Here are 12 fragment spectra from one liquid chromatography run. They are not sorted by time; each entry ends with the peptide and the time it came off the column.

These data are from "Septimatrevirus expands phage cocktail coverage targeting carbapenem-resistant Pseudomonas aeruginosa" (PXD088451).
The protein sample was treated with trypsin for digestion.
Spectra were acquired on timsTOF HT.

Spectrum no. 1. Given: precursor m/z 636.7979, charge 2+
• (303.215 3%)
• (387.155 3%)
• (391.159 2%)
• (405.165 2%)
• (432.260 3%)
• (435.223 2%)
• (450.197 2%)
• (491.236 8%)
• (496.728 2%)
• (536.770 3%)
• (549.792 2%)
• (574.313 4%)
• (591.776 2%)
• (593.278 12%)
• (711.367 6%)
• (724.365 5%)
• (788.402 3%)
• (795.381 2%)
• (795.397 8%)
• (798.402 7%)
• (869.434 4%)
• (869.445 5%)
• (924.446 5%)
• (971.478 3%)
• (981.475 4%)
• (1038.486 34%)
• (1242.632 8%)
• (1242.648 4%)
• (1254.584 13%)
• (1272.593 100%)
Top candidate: SFGGEAYEEKR [99%]
Ion assignments: 1272.593 -> p, 1038.486 -> y9, 593.278 -> y10^2, 795.397 -> y6, 491.236 -> y8^2, 724.365 -> y5, 924.446 -> y7, 981.475 -> y8, 303.215 -> y2, 432.260 -> y3
Likely co-fragmented peptide: DSTTASHAAAWR (2+, m/z 637.30): 405.165 -> b4, 574.313 -> y5, 711.367 -> y6, 798.402 -> y7, 869.445 -> y8
Elution time: 30.9 minutes

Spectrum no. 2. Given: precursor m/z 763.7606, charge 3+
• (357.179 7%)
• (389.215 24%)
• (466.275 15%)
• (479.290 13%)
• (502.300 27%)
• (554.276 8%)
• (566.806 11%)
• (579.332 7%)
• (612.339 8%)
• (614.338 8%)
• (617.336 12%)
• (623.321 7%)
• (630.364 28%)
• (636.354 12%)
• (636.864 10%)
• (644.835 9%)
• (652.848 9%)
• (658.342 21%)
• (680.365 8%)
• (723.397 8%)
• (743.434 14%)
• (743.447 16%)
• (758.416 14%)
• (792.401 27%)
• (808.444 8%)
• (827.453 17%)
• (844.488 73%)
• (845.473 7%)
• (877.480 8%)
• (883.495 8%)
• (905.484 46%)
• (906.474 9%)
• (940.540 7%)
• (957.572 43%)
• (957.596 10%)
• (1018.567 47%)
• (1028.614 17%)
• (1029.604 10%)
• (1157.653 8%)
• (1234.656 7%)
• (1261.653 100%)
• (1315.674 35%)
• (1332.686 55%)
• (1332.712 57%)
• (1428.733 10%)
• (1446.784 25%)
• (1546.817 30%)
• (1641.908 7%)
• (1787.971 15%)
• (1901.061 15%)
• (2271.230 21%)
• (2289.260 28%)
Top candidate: LNHELNALLNEAITLQLNQK [99%]
Ion assignments: 1261.653 -> b11, 844.488 -> y7, 1332.686 -> b12, 1018.567 -> b9, 905.484 -> b8, 957.572 -> y8, 1315.674 -> b12-NH3, 1546.817 -> b14, 2289.260 -> p, 630.364 -> y5, 502.300 -> y4, 792.401 -> b7, 389.215 -> y3, 658.342 -> b12-NH3^2, 1028.614 -> y9, 827.453 -> y7-NH3, 743.447 -> y6, 1787.971 -> b16, 1901.061 -> b17, 479.290 -> y8^2, 636.354 -> y11^2, 566.806 -> b10^2, 1428.733 -> b13-NH3, 723.397 -> b13^2, 1157.653 -> y10, 579.332 -> y10^2, 357.179 -> int ELN, 1641.908 -> b15-H2O, 940.540 -> y8-NH3
Elution time: 91.7 minutes

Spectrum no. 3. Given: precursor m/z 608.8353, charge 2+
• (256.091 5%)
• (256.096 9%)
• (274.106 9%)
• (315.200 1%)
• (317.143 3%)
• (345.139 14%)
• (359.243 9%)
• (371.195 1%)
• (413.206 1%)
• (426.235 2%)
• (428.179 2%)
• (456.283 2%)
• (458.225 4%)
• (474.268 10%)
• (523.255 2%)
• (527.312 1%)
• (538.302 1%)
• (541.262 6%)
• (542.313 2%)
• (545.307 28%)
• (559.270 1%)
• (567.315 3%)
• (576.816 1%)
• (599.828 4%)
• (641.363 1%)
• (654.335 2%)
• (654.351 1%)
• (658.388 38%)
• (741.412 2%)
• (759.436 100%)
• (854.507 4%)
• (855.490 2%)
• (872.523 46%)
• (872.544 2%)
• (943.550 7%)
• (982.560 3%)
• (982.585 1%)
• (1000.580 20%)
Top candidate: DTGALTLADALR [99%]
Ion assignments: 759.436 -> y7, 872.523 -> y8, 658.388 -> y6, 545.307 -> y5, 1000.580 -> y10, 345.139 -> b4, 474.268 -> y4, 359.243 -> y3, 274.106 -> b3, 943.550 -> y9, 541.262 -> b6-H2O, 256.091 -> b3-H2O, 599.828 -> p-H2O^2, 458.225 -> b5, 854.507 -> y8-H2O, 982.560 -> y10-H2O, 855.490 -> y8-NH3, 741.412 -> y7-H2O, 542.313 -> y11-H2O^2, 371.195 -> int LADA, 559.270 -> b6, 654.351 -> b7-H2O, 641.363 -> y6-NH3
Elution time: 72.1 minutes

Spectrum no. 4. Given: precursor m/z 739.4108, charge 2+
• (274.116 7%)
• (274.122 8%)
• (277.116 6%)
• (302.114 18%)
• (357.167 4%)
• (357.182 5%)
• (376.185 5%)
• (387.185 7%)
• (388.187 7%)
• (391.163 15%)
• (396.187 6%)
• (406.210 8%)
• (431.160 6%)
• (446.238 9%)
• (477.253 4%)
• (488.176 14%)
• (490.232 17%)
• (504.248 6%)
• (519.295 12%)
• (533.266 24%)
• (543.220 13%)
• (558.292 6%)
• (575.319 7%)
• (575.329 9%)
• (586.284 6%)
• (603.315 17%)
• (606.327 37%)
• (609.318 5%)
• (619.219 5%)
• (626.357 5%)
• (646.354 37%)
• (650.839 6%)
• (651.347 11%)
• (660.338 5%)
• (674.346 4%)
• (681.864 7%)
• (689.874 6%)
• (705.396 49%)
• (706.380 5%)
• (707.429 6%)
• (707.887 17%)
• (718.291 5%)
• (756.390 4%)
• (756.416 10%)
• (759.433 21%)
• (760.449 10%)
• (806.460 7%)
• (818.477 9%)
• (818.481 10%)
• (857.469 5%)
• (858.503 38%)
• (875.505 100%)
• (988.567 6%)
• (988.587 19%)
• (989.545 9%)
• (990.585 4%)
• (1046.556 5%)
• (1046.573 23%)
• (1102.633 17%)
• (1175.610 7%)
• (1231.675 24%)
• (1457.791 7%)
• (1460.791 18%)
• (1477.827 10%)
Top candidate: VFENLGLVSLQMK [99%]
Ion assignments: 875.505 -> y8, 705.396 -> y6, 606.327 -> y5, 1231.675 -> y11, 988.587 -> y9, 490.232 -> b4, 1102.633 -> y10, 603.315 -> b5, 391.163 -> int FEN, 519.295 -> y4, 818.481 -> y7, 406.210 -> y3, 575.319 -> a5, 277.116 -> int FE, 586.284 -> b5-NH3, 689.874 -> y12^2, 504.248 -> int FENL, 376.185 -> b3, 660.338 -> b6, 756.390 -> b7-NH3
Likely co-fragmented peptide: DWEGMVLLSSSPR (2+, m/z 738.86): 302.114 -> b2, 431.160 -> b3, 446.238 -> y4, 488.176 -> b4, 533.266 -> y5, 619.219 -> b5, 646.354 -> y6, 718.291 -> b6, 759.433 -> y7, 858.503 -> y8, 989.545 -> y9, 1046.573 -> y10, 1175.610 -> y11
Elution time: 81.5 minutes

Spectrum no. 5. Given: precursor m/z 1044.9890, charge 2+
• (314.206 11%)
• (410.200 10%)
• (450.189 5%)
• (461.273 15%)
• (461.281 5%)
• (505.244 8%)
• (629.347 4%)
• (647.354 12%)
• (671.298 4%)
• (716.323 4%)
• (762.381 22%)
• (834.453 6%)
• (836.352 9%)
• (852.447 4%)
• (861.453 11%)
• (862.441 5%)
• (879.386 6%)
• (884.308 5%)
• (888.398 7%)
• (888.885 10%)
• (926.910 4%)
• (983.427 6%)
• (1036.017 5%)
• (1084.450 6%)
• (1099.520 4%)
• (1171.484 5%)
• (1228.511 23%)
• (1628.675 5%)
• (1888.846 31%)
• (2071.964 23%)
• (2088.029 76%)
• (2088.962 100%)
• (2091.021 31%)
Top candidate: TVLFWDVGSTFDTDC[Carbamidomethyl]PTK [99%]
Ion assignments: 2088.962 -> p, 1888.846 -> y16, 1228.511 -> y11, 762.381 -> b6, 461.273 -> b4, 647.354 -> b5, 861.453 -> b7, 314.206 -> b3, 836.352 -> y7, 505.244 -> y4, 888.398 -> y15^2, 983.427 -> y8, 1084.450 -> y9, 879.386 -> y15-H2O^2, 1628.675 -> y14, 1171.484 -> y10, 629.347 -> b5-H2O
Elution time: 88.2 minutes

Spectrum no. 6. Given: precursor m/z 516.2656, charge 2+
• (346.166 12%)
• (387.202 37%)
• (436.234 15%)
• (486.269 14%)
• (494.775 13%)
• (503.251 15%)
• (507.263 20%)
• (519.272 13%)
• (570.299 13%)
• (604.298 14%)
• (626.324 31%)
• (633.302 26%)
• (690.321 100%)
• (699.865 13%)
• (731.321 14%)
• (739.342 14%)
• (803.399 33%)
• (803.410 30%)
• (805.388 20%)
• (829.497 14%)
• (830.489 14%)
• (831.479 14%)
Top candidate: DLLGM[Oxidation]VPDR [99%]
Ion assignments: 690.321 -> y6, 387.202 -> y3, 626.324 -> y6-CH4SO, 803.410 -> y7, 633.302 -> y5, 507.263 -> p-H2O^2, 486.269 -> y4
Elution time: 55.9 minutes

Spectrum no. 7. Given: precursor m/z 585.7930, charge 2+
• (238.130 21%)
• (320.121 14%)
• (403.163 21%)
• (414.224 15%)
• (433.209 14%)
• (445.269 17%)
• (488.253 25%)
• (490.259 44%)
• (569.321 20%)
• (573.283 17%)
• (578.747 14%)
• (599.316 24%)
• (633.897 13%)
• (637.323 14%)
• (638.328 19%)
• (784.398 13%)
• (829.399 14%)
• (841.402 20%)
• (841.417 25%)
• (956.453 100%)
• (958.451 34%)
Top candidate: TLDGFFDLSR [99%]
Ion assignments: 956.453 -> y8, 490.259 -> y4, 841.417 -> y7, 320.121 -> int DGF, 433.209 -> int LDGF, 637.323 -> y5, 784.398 -> y6
Elution time: 78.0 minutes

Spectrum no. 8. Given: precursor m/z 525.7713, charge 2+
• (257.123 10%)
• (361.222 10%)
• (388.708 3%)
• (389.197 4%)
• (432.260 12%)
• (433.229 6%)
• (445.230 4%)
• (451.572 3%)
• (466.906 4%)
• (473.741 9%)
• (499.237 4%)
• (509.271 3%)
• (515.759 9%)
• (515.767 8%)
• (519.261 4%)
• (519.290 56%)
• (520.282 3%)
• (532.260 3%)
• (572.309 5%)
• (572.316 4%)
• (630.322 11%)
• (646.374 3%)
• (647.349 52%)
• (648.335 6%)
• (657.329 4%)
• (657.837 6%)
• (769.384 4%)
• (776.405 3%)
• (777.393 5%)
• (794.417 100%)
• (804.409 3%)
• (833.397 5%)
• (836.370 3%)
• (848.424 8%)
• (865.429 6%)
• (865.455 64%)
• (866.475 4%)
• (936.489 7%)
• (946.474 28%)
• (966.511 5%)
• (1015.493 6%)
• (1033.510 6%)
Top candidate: NAAFQSAVSR [99%]
Ion assignments: 794.417 -> y7, 865.455 -> y8, 519.290 -> y5, 647.349 -> y6, 432.260 -> y4, 630.322 -> y6-NH3, 257.123 -> b3, 361.222 -> y3, 848.424 -> y8-NH3, 936.489 -> y9, 433.229 -> y8^2, 777.393 -> y7-NH3, 389.197 -> y7-NH3^2, 388.708 -> y7-H2O^2, 776.405 -> y7-H2O, 532.260 -> b5
Elution time: 36.2 minutes

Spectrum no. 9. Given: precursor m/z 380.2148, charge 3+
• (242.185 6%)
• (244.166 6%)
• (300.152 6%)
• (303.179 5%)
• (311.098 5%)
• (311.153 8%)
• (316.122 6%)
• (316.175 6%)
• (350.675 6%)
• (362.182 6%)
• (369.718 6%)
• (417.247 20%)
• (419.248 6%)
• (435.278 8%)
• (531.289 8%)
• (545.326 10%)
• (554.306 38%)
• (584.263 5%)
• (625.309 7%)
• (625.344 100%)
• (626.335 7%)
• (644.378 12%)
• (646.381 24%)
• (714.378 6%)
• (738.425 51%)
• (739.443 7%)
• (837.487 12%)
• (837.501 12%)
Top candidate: TAEVIAHLER [99%]
Ion assignments: 625.344 -> y5, 738.425 -> y6, 554.306 -> y4, 417.247 -> y3, 369.718 -> y6^2, 419.248 -> y7^2
Elution time: 43.9 minutes

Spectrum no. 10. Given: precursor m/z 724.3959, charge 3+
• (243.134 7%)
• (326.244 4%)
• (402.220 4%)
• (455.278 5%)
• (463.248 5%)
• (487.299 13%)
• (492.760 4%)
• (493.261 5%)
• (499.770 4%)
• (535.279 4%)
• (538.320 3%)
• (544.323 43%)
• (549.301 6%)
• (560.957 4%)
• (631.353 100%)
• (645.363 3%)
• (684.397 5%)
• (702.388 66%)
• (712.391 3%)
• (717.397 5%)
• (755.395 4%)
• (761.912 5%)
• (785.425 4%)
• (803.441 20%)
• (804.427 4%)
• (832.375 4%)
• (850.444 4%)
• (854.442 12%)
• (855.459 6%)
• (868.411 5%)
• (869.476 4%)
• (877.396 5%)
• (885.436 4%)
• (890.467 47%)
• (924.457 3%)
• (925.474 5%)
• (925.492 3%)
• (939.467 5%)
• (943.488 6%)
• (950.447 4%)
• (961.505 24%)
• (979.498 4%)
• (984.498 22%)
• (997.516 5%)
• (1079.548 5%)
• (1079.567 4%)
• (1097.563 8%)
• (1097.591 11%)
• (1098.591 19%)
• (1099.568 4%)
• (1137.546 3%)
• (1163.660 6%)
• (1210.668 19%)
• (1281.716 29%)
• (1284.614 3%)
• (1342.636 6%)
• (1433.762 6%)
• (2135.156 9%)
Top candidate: LVLEQTNADLLASTASGGALAR [99%]
Ion assignments: 631.353 -> y7, 702.388 -> y8, 890.467 -> y10, 544.323 -> y6, 1281.716 -> b12, 961.505 -> y11, 984.498 -> b9, 803.441 -> y9, 1210.668 -> b11, 487.299 -> y5, 1097.591 -> b10, 243.134 -> int LE, 943.488 -> y11-H2O, 684.397 -> b6, 455.278 -> b4, 785.425 -> y9-H2O, 326.244 -> b3, 869.476 -> b8, 402.220 -> y9^2, 1079.567 -> b10-H2O, 850.444 -> y18-NH3^2
Elution time: 76.2 minutes

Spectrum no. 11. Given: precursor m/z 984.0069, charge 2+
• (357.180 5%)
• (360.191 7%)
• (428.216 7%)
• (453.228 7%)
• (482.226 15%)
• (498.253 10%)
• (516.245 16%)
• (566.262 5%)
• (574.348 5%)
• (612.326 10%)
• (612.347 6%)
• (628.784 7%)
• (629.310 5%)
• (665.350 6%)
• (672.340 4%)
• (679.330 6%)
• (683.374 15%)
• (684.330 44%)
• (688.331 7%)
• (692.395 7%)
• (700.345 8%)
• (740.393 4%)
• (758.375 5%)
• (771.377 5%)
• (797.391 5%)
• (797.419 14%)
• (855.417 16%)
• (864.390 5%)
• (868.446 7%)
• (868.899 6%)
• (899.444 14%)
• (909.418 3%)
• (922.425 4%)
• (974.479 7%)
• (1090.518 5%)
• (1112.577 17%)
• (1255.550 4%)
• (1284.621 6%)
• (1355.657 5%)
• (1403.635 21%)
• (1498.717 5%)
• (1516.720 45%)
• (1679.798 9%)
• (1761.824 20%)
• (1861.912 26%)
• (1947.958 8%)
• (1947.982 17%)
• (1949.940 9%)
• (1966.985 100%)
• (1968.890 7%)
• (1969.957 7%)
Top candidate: QLDAALAGDPFALPAPEDR [99%]
Ion assignments: 1966.985 -> p, 684.330 -> y6, 1112.577 -> y10, 516.245 -> y4, 855.417 -> b9, 482.226 -> b5-NH3, 683.374 -> b7, 797.419 -> y7, 612.326 -> b6, 428.216 -> b4, 868.446 -> y8, 1284.621 -> y12, 665.350 -> b7-H2O, 1355.657 -> y13, 357.180 -> b3, 797.391 -> y16-NH3^2, 740.393 -> b8
Elution time: 81.1 minutes

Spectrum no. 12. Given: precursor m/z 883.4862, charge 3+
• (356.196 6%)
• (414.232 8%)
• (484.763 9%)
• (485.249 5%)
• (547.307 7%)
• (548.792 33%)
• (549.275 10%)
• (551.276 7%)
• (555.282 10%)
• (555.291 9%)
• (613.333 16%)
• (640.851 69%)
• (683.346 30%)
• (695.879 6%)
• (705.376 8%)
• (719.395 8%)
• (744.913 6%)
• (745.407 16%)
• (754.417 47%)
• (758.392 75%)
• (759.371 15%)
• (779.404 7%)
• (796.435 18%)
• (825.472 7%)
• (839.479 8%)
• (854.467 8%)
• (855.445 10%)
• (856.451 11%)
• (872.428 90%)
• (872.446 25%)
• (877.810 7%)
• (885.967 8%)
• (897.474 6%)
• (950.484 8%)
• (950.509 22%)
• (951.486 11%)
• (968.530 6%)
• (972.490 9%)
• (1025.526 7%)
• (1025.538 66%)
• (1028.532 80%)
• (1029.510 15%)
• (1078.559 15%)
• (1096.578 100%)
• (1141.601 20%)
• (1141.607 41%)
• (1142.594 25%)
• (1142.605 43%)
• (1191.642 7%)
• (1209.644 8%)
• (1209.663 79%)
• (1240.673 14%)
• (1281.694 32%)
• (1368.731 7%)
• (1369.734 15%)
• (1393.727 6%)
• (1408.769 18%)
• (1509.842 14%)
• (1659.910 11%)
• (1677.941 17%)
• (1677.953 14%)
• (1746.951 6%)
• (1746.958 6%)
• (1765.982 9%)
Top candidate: QNIQAQLTAGAIAQVIGVNPNQIMR [99%]
Ion assignments: 1096.578 -> b11, 1028.532 -> y9, 1209.663 -> b12, 758.392 -> y6, 1025.538 -> b10, 1142.605 -> y10+i, 1141.607 -> y10, 683.346 -> b6, 872.446 -> y7, 950.509 -> b9-H2O, 796.435 -> b7, 1408.769 -> b14, 1677.941 -> b17, 1078.559 -> b11-H2O, 1240.673 -> y11, 951.486 -> b9-NH3, 1659.910 -> b17-H2O, 555.291 -> b5, 877.810 -> p-NH3^3, 1368.731 -> y12, 779.404 -> b7-NH3, 1191.642 -> b12-H2O, 547.307 -> y4, 968.530 -> b9, 356.196 -> b3, 897.474 -> b8
Elution time: 96.9 minutes